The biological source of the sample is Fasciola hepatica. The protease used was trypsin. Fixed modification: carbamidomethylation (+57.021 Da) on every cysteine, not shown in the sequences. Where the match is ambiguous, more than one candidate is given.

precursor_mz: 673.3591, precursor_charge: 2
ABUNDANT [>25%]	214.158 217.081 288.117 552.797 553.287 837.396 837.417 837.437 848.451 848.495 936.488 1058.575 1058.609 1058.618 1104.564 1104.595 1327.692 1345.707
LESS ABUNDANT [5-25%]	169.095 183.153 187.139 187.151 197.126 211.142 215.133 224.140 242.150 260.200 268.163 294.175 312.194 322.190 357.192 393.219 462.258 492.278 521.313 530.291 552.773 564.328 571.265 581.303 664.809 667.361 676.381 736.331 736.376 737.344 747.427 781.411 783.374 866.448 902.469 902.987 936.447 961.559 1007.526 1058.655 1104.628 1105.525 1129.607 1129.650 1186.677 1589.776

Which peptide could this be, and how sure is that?
QLPAVTGDIEFR
Match confidence: 99%
Next best: none found

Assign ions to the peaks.
322.190: y2
564.328: y4
736.376: y6
837.417: y7
936.488: y8
1007.526: y9
1104.564: y10
552.797: y10^2
242.150: b2
224.140: b2-18
393.219: b4-17
492.278: b5-17
214.158: a2